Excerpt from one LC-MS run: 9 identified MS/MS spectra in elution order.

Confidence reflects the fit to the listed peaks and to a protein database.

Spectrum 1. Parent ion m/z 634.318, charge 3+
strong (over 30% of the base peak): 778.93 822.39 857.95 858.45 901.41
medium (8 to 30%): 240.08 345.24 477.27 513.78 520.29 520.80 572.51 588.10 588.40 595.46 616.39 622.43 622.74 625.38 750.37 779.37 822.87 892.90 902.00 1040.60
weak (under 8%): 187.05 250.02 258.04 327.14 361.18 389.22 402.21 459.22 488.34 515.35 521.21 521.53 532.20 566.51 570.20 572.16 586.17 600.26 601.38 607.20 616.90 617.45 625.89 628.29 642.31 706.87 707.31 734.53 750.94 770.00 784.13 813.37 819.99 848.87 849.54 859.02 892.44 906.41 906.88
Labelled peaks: 706.87: y13 2+; 750.37: y14 2+ +S; 778.93: y15 2+ +G; 822.39: y16 2+ +S; 857.95: y17 2+ +A; 572.51: y17 3+; 187.05: b2 +VS; 345.24: b4 +AS; 402.21: b5 +G; 240.08: b3-H2O; 327.14: b4-H2O; 892.90: y18-NH3 2+ or y18-H2O 2+; 901.41: b10 or y18 2+
Match: VSASGSEPADLASEPEVKK
P(correct): 90%
Protein match: Ankyrin repeat protein (AB1Y20_008051, A0AB34IVI6); Measured neutral mass: 1899.932 Da; Stretches of unproven order: V1-S2, E7-K19

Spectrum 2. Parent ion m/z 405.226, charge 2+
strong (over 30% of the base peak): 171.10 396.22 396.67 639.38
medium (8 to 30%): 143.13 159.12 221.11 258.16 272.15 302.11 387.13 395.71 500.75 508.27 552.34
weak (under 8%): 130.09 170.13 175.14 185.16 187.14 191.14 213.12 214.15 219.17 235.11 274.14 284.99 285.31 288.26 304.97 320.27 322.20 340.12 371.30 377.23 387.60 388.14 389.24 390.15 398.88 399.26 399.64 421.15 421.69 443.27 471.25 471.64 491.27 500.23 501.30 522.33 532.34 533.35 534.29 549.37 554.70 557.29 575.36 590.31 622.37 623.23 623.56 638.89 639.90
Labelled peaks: 175.14: y1 +R; 288.26: y2 +L; 389.24: y3 +T; 552.34: y4 +Y; 639.38: y5 +S; 171.10: b2 +GI; 258.16: b3 +S; 421.15: b4 +Y; 522.33: b5 +T; 371.30: y3-H2O; 534.29: y4-H2O; 622.37: y5-NH3; 143.13: a2; 396.67: prec-H2O 2+
Match: GISYTLR
P(correct): 98%
Protein match: Receptor ligand binding region domain-containing protein (AB1Y20_006043, A0AB34J1F1); Measured neutral mass: 808.437 Da; Stretches of unproven order: G1-I2

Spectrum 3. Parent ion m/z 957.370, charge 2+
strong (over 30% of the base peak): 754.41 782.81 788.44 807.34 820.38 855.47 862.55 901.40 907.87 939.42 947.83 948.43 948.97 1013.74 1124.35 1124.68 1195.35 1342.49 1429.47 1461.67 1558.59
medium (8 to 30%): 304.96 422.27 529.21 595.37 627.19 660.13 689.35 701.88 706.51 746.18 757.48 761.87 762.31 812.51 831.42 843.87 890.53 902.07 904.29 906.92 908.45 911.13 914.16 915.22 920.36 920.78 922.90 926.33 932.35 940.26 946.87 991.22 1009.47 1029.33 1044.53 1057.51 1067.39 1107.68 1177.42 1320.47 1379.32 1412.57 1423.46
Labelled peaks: 1009.47: y9; 1124.35: y10 +D; 1195.35: y11 +A; 1342.49: y12 +F; 1429.47: y13 +S; 1558.59: y14 +E; 843.87: y16 2+ +AG; 1177.42: y11-H2O; 1412.57: y13-NH3; 762.31: y7-NH3 or a8; 948.43: prec-H2O 2+
Match: INAGESFADDDDEDMGGR
P(correct): 90%
Protein match: Uncharacterized protein (AB1Y20_009960, A0AB34K5I4); Measured neutral mass: 1912.725 Da; Stretches of unproven order: I1-N2, A3-G4, D10-R18

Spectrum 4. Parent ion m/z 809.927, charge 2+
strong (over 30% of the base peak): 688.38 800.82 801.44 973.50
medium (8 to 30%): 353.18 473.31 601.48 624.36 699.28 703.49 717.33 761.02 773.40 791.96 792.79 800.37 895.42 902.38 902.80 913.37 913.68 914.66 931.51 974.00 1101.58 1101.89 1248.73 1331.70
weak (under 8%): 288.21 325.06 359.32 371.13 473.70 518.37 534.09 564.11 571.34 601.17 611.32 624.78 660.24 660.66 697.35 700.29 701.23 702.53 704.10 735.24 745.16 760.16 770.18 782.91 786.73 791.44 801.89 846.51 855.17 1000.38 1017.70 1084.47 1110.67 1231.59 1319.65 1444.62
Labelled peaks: 288.21: y2 +LR; 359.32: y3 +A; 473.31: y4 +N; 601.48: y5 +Q; 688.38: y6 +S; 801.44: y7 +I; 902.38: y8 +T; 973.50: y9 +A; 1101.58: y10 +Q; 1248.73: y11 +F; 624.78: y11 2+; 1319.65: y12 +A; 371.13: b4; 518.37: b5 +F; 717.33: b7 +QA; 931.51: b9 +TI; 1331.70: b13; 1444.62: b14 +L; 1231.59: y11-NH3; 353.18: b4-H2O; 699.28: b7-H2O; 800.37: b8-H2O; 800.82: prec-H2O 2+
Match: EVAAFQATISQNALR
P(correct): 99%
Protein match: TATA-binding protein interacting (TIP20) domain-containing protein (AB1Y20_016673, A0AB34IEE8); Measured neutral mass: 1617.839 Da; Stretches of unproven order: E1-A3

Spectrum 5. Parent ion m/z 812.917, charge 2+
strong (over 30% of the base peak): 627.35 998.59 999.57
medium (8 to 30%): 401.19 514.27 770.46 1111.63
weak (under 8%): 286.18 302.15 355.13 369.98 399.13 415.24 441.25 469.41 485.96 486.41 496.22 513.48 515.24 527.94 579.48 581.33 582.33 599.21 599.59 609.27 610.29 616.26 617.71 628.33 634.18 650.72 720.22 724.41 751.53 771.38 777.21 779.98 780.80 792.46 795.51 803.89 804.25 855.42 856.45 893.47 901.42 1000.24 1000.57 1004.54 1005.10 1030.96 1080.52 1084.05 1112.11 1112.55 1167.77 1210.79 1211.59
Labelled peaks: 770.46: y7; 901.42: y8 +M; 998.59: y9 +P; 1111.63: y10 +I; 1210.79: y11 +V; 415.24: b4; 514.27: b5 +V; 627.35: b6 +I; 855.42: b8 +PM; 496.22: b5-H2O; 609.27: b6-H2O; 803.89: prec-H2O 2+; 515.24: b5 13C; 610.29: b6-H2O 13C; 628.33: b6 13C; 771.38: y7 13C; 856.45: b8 13C; 999.57: y9 13C; 1211.59: y11 13C
Match: IDGEVIPMPAAEQVR
P(correct): 90%
Protein match: Uncharacterized protein (AB1Y20_020885, A0AB34JUU1); Measured neutral mass: 1623.819 Da; Stretches of unproven order: I1-E4, P9-R15

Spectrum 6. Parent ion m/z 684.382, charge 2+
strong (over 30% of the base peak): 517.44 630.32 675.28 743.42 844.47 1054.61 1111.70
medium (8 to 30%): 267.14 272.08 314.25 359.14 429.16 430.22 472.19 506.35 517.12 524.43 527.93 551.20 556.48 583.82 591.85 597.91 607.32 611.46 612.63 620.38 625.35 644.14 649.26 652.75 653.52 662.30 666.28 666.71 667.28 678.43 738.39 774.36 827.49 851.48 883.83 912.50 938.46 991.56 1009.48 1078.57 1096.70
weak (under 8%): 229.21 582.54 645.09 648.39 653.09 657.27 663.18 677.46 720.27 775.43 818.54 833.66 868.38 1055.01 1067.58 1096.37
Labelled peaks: 272.08: y2 +PR; 359.14: y3 +S; 430.22: y4 +A; 517.44: y5 +S; 630.32: y6 +L; 743.42: y7 +L; 844.47: y8 +T; 1054.61: y10 +PI; 527.93: y10 2+; 1111.70: y11 +G; 556.48: y11 2+; 591.85: y12 2+ +A; 620.38: y13 2+ +G; 314.25: b5; 524.43: b7 +PI; 625.35: b8 +T; 738.39: b9 +L; 851.48: b10 +L; 938.46: b11 +S; 1009.48: b12 +A; 1096.70: b13 +S; 827.49: y8-NH3; 506.35: b7-H2O; 607.32: b8-H2O; 720.27: b9-H2O; 833.66: b10-H2O; 991.56: b12-H2O; 1078.57: b13-H2O; 229.21: a4; 675.28: prec-H2O 2+
Match: GAGAGPITLLSASPR
P(correct): 99%
Protein match: Uncharacterized protein (AB1Y20_006253, A0AB34J4P2); Measured neutral mass: 1366.749 Da; Stretches of unproven order: G1-A2, P6-I7, P14-R15

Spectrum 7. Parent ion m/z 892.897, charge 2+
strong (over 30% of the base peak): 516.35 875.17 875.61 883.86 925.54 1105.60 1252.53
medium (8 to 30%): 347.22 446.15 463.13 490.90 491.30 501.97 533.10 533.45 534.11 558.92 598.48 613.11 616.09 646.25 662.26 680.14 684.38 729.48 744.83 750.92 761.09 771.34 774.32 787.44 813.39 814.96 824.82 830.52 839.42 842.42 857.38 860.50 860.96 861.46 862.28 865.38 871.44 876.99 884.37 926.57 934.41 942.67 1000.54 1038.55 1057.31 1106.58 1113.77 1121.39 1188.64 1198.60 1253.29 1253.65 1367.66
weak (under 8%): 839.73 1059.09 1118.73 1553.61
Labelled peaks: 347.22: y3 +DGR; 446.15: y4 +V; 646.25: y6 +LS; 774.32: y7 +Q; 861.46: y8 +S; 1105.60: y10 +PF; 1252.53: y11 +M(ox); 1367.66: y12 +D; 684.38: y12 2+; 814.96: y14 2+ +TC(cam); 680.14: b6; 1553.61: b14; 662.26: b6-H2O; 1121.39: b10-H2O; 533.10: b5 or y5; 883.86: prec-H2O 2+; 862.28: y8 13C; 1106.58: y10 13C
Match: VGTC(cam)DM(ox)PFSQLSVDGR
P(correct): 99%
Protein match: Glutathione-disulfide reductase (AB1Y20_006592, A0AB34J089); Measured neutral mass: 1783.779 Da; Stretches of unproven order: V1-G2, T3-C4, P7-F8, L11-S12, G15-R16

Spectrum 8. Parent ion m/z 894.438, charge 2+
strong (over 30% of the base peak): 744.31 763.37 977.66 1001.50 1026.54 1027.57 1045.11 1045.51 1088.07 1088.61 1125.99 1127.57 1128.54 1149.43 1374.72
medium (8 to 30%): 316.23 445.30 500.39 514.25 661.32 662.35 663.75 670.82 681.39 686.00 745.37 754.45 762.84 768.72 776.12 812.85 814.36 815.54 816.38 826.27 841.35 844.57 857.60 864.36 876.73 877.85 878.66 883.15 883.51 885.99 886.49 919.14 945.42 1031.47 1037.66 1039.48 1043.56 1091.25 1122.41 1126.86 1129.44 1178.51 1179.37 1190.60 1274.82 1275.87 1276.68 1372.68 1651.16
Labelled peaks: 814.36: y7; 1026.54: y9 +PD; 1127.57: y10 +T; 1274.82: y11 +F; 316.23: b3 +SDL; 514.25: b5 +VV; 661.32: b6 +F; 681.39: y6-H2O; 744.31: b7-H2O; 841.35: b8-H2O; 745.37: b7-H2O 13C; 815.54: y7 13C; 1275.87: y11 13C
Match: SDLVVFTPDDPQLDAR
P(correct): 90%
Protein match: STAS domain-containing protein (AB1Y20_006440, A0AB34IXH6); Measured neutral mass: 1786.861 Da; Stretches of unproven order: S1-L3, P8-D9, D10-R16

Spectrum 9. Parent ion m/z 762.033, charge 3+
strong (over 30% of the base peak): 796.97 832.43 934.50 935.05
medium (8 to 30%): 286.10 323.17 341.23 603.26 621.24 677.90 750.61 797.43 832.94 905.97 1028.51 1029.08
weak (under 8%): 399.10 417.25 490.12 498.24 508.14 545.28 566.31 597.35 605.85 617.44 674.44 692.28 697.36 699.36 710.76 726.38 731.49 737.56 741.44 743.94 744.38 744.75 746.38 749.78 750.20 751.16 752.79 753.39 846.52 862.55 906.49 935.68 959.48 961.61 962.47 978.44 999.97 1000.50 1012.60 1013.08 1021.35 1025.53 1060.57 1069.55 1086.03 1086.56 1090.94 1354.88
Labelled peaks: 934.50: y9; 796.97: y15 2+; 832.43: y16 2+ +A; 905.97: y17 2+ +F; 999.97: y19 2+ +MG; 1028.51: y20 2+ +G; 1086.03: y21 2+ +D; 286.10: b3 +LDG; 417.25: b4 +M; 621.24: b6 +GF; 692.28: b7 +A; 1069.55: b21 2+; 744.38: y7-H2O; 399.10: b4-H2O; 603.26: b6-H2O
Match: LDGMGFAPFGEVEGDGMTVVKK
P(correct): 90%
Protein match: peptidylprolyl isomerase (AB1Y20_004552, A0AB34IYF0); Measured neutral mass: 2283.077 Da; Stretches of unproven order: P8-E13, G14-K21

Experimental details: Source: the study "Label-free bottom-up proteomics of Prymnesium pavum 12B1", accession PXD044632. Source organism: Prymnesium parvum. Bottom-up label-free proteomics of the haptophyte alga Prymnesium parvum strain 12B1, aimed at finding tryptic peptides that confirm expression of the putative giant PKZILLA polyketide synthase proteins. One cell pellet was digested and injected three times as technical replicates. Conditions of this sample: strain: 12B1; material: lyophilized cell pellet; extract: tryptic peptides (urea/SDS lysate). Enzymatic digestion was performed using trypsin. Data were collected with CID fragmentation on Orbitrap Fusion. Fragment m/z values are accurate only to about 0.5.